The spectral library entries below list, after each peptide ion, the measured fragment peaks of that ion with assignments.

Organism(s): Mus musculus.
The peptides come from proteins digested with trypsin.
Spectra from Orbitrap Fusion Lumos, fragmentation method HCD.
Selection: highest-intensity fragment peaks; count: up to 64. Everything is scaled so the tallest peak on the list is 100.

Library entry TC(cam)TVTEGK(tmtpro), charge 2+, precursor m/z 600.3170
119.0816 28
143.0814 4
145.0972 4
149.1342 4
149.1415 4
149.1492 10
149.1566 4
149.1633 4
153.0658 2
155.1179 3
171.0765 10
173.1286 10 int(TV-CO)
178.2611 9
183.1127 2 int(TV-H2O)
185.0924 2
201.1235 8 int(TV)
203.1028 4 int(TE-CO)
227.0488 9
228.0979 3
230.1703 13
231.0976 3 int(TE)
232.1769 3
234.0909 11 a2
244.0754 6 b2-H2O
254.1137 26
262.0858 49 b2
272.1243 31
280.1289 3
284.1605 3 int(TVT-H2O)
302.1718 4 int(TVT)
305.2144 11 tag ion
317.1280 2
319.1080 5
321.2095 3
323.2248 2
325.1871 3
326.2127 4
327.1967 9
343.1447 4
345.1229 45 b3-H2O
345.2068 13
353.1820 2
363.1336 24 b3
388.2879 3
390.2810 2
393.2967 2
416.1969 3
428.2444 28
444.1924 12 b4-H2O
451.3203 16 y1
456.2395 44
460.7733 7 y6-H2O 2+
462.2025 3 b4
508.3419 89 y2
525.2615 3
619.3754 8 y3-H2O
637.3846 48 y3
694.4053 2
720.4236 5 y4-H2O
738.4326 100 y4
819.4889 2 y5-H2O
837.5009 24 y5
920.5381 3 y6-H2O
938.5490 25 y6
Reliability: confident, 99%

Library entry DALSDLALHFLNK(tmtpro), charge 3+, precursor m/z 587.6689
110.0714 39 immonium H
141.0658 9
149.1247 10
149.1338 21
149.1427 36
149.1534 41
149.1626 23
149.1714 11
149.1988 8
157.0608 14
159.0765 93 a2
173.1286 8 int(LS-CO)
178.2564 26
178.2665 16
185.1287 10 int(AL)
187.0714 66 b2
201.1235 16 int(LS)
223.1562 7 int(LH-CO)
230.1705 17
251.1505 19 int(LH)
282.1814 9
285.1353 23 int(HF)
298.1402 9 int(LSD-H2O)
300.1554 31 b3
305.2147 13 tag ion
316.1505 32 int(LSD)
322.1880 15 int(ALH)
323.2249 17
367.7157 11
369.1763 8 b4-H2O
387.1871 30 b4
388.2888 9
398.2195 11 int(LHF)
418.2993 32
451.3210 36 y1
473.2789 8 y5-NH3 2+
481.7907 51 y5 2+
500.2726 15
538.3347 9 y6 2+
565.3643 69 y2
573.8529 17 y7 2+
604.3716 15
605.3835 13
609.3372 11
630.3949 11 y8 2+
637.3323 25
678.4474 77 y3
687.9077 13 y9 2+
701.4346 11
731.4221 45 y10 2+
733.4196 31
734.4250 53
784.3989 19
787.9602 8 y11 2+
801.4814 8
804.4566 42
805.4619 79
825.5161 100 y4
897.4861 12
903.5236 8
904.5317 19
962.5738 39 y5
1014.5721 7
1020.5938 8
Reliability: confident, 99%

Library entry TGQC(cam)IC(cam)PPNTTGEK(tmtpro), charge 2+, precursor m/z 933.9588
101.0711 11 immonium Q
139.0867 5
149.0848 6
149.0918 5
149.1022 7
149.1100 7
149.1190 8
149.1276 15
149.1370 22
149.1470 47
149.1572 27
149.1665 19
149.1749 10
149.1929 5
149.2022 5
149.2452 5
159.0764 5 b2
178.0525 5
178.2574 36
178.2671 10
188.6797 5
198.0873 5
208.4831 5
230.0960 6
246.1268 6 int(C(cam)I-CO)
274.1231 8 int(C(cam)I)
287.1353 18 b3
295.6229 5
304.1617 10
336.1346 6
355.1976 7
356.1571 14
388.2873 7
402.1825 6 int(QC(cam)I)
424.2214 6
429.1552 5 b4-H2O
432.2217 6
447.1653 31 b4
451.3208 28 y1
458.0425 6
464.9162 6
499.1629 7
511.2447 7
525.7923 13 y7 2+
532.2566 7
542.2353 7 b5-H2O
574.3184 53 y8 2+
580.3615 12 y2
637.3870 25 y3
738.4313 25 y4
771.9215 10
839.4833 14 y5
953.5168 8 y6
977.0705 6
991.5087 9
1050.5780 40 y7
1084.0493 6
1129.6215 10 y8-H2O
1130.6056 7 y8-NH3
1132.4396 6
1147.6285 100 y8
1307.6571 8 y9
1341.2074 7
1685.7161 7
Reliability: confident, 99%

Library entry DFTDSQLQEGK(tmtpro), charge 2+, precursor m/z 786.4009
101.0708 6 immonium Q
104.1070 5
120.0806 11 immonium F
175.1189 4
178.0533 9
178.2591 41
181.0597 4
198.0878 5 int(SQ-H2O)
203.0656 4 int(DS)
210.0254 17
216.0978 16 int(SQ)
217.0820 13 int(TD)
230.1706 21
235.1078 53 a2
242.1498 8 int(QL)
249.1235 5 int(FT)
263.1029 34 b2
286.1030 7 int(TDS-H2O)
304.1140 9 int(TDS)
305.2146 10 tag ion
313.1134 13 int(DSQ-H2O)
318.1460 7
329.1808 5 int(SQL)
331.1253 8 int(DSQ)
346.1399 12 b3-H2O
364.1502 19 b3
374.2195 8
388.2867 6
414.1621 12
432.1718 6 int(TDSQ)
440.1660 4
451.3206 32 y1
461.1667 9 b4-H2O
479.1775 12 b4
506.2147 5
507.3393 4
508.3419 100 y2
545.2556 5
548.1987 11 b5-H2O
548.3389 4
566.2086 11 b5
619.3723 15 y3-H2O
637.3845 77 y3
676.2589 10 b6-H2O
677.3729 6
694.2672 6 b6
699.0657 4
701.0643 31
729.4210 6
730.4026 5
747.4293 10 y4-H2O
748.4163 34 y4-NH3
765.4432 66 y4
781.2712 6
807.3522 6 b7
843.4955 8
878.3231 9
878.5261 54 y5
879.3289 12
989.5621 4 y6-NH3
1006.5867 7 y6
1051.5226 4
1414.6296 5
1416.6254 4
Reliability: confident, 99%

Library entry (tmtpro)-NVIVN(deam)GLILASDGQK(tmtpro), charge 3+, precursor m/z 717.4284
120.0806 5
136.0758 16
155.0813 5
169.1338 13
178.2603 27
185.1284 9 int(LA)
199.1805 8 int(LI-CO)
210.0252 7
227.1025 6
227.1755 10 int(LI)
230.1705 15
258.1449 7
272.1241 11 int(VN(deam)G)
284.1245 6
286.1401 12 int(N(deam)GL)
305.2151 15 tag ion
312.1562 12
316.2089 18
327.1299 4
339.2029 7
355.0159 7
357.2136 7
365.7432 25
369.1774 5
384.1519 13
385.2077 4 int(IVN(deam)G)
388.2891 11
399.2250 5 int(N(deam)GLI)
419.2589 14 b1
451.3207 90 y1
451.7678 21
490.3313 7 a2
508.3094 19
518.3263 49 b2
548.3743 8
562.3525 5 y2-NH3
579.3786 16 y2
614.3839 6 b3-NH3
619.3751 8 y3-NH3
631.4109 91 b3
636.4011 58 y3
678.8817 5
730.4797 63 b4
733.4161 5 y4-H2O
734.4052 4 y4-NH3
742.9131 9
751.4299 22 y4
820.4500 6 y5-H2O
821.4351 9 y5-NH3
838.4604 45 y5
845.5070 16 b5
874.5364 5 a6
888.4739 5
891.4873 5 y6-H2O
892.4834 6
902.5283 100 b6
909.4974 32 y6
987.6197 10 a7
997.6004 5 b7-H2O
1004.5740 5 y7-H2O
1015.6126 86 b7
1022.5800 19 y7
1030.0284 6
1128.6958 25 b8
Reliability: confident, 99%